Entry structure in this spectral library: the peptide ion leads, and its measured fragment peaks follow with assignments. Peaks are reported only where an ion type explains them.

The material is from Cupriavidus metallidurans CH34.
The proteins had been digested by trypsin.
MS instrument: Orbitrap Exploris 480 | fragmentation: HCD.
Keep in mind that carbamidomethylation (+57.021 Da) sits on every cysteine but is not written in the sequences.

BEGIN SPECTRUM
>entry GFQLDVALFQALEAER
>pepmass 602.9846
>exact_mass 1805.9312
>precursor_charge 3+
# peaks
157.133, 22 <int. AL-CO>
158.092, 9 <y(1)-NH3>
175.119, 42 <y(1)>
177.102, 71 <a(2)>
185.129, 12 <int. AL>
187.108, 10 <int. DV-CO>
201.122, 7 <int. LD-CO>
205.097, 26 <b(2)>
214.154, 13 <int. QL-CO>
215.102, 14 <int. DV>
229.118, 10 <int. LD>
233.166, 9 <int. LF-CO>
242.150, 7 <int. QL>
261.159, 6 <int. LF>
276.135, 32 <int. FQ>
286.140, 22 <int. DVA>
287.139, 6 <y(2)-NH3>
304.163, 9 <y(2)>
328.185, 7 <int. LDV>
333.154, 16 <b(3)>
357.177, 9 <int. QLD>
358.170, 7 <y(3)-NH3>
375.199, 44 <y(3)>
399.225, 10 <int. LDVA>
399.708, 11 <y(7)-H2O^2+>
487.212, 6 <y(4)-NH3>
504.239, 63 <y(4)>
617.327, 57 <y(5)>
688.362, 100 <y(6)>
731.369, 14 <b(7)>
799.389, 30 <y(7)-NH3>
816.420, 48 <y(7)>
844.447, 6 <b(8)>
963.477, 42 <y(8)>
1076.575, 9 <y(9)>
1147.611, 15 <y(10)>
END SPECTRUM
Posterior probability: 0.99

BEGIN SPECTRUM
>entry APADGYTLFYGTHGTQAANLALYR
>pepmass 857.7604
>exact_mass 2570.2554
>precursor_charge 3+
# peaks
195.088, 12 <int. HG>
215.140, 10 <int. TL>
240.135, 12 <b(3)>
284.123, 66 <int. PAD>
321.155, 8 <y(2)-NH3>
338.184, 14 <y(2)>
341.145, 25 <int. PADG>
355.160, 18 <b(4)>
435.227, 9 <int. GYTL>
522.306, 14 <y(4)>
657.844, 22 <y(12)^2+>
749.425, 11 <y(6)>
818.413, 23 <y(15)^2+>
820.469, 22 <y(7)>
883.441, 20 <y(16)-NH3^2+>
891.497, 40 <y(8)>
891.952, 27 <y(16)^2+>
948.493, 19 <y(17)^2+>
999.014, 20 <y(18)^2+>
1019.567, 27 <y(9)>
1120.608, 28 <y(10)>
1166.572, 26 <y(21)^2+>
1177.633, 100 <y(11)>
1202.091, 19 <y(22)^2+>
1314.678, 33 <y(12)>
1472.772, 40 <y(14)>
1635.812, 25 <y(15)>
1782.863, 14 <y(16)>
END SPECTRUM
Posterior probability: 0.99

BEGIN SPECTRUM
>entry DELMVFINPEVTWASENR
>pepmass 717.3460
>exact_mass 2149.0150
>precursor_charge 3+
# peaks
159.091, 77 <immonium W>
173.128, 13 <int. VT-CO>
175.119, 71 <y(1)>
199.108, 16 <int. PE-CO>
201.124, 11 <int. VT>
212.102, 12 <int. NP>
217.081, 49 <a(2)>
227.102, 25 <int. PE>
233.164, 26 <int. FI-CO>
245.077, 100 <b(2)>
245.130, 15 <int. LM>
247.143, 13 <int. VF>
261.159, 17 <int. FI>
289.163, 19 <y(2)>
358.161, 67 <b(3)>
489.204, 20 <b(4)>
505.236, 35 <y(4)>
576.273, 64 <y(5)>
588.263, 16 <b(5)>
762.359, 42 <y(6)>
831.427, 11 <y(14)^2+>
863.400, 52 <y(7)>
962.470, 37 <b(8)>
1188.568, 47 <b(10)>
END SPECTRUM
Posterior probability: 0.99

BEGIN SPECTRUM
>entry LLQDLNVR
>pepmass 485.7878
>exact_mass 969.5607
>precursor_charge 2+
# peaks
158.093, 2 <y(1)-NH3>
175.119, 21 <y(1)>
186.124, 1 <int. NV-CO>
199.180, 75 <a(2)>
214.119, 2 <int. NV>
227.175, 14 <b(2)>
228.134, 3 <int. LN>
242.151, 5 <int. LQ>
244.093, 3 <int. QD>
257.161, 4 <y(2)-NH3>
274.187, 7 <y(2)>
343.161, 3 <int. DLN>
363.698, 17 <y(6)-H2O^2+>
371.201, 5 <y(3)-NH3>
388.229, 12 <y(3)>
471.219, 2 <int. QDLN>
501.314, 42 <y(4)>
599.316, 2 <y(5)-NH3>
616.341, 49 <y(5)>
726.390, 9 <y(6)-H2O>
727.374, 26 <y(6)-NH3>
744.399, 100 <y(6)>
857.481, 19 <y(7)>
END SPECTRUM
Posterior probability: 0.99

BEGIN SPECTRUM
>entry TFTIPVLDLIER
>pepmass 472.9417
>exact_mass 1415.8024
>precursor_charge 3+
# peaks
169.134, 37 <int. PV-CO>
175.119, 87 <y(1)>
197.128, 38 <int. PV>
221.129, 86 <a(2)>
332.161, 68 <b(3)-H2O>
350.170, 52 <b(3)>
417.245, 72 <y(3)>
530.335, 51 <y(4)>
645.356, 100 <y(5)>
758.446, 45 <y(6)>
END SPECTRUM
Posterior probability: 0.99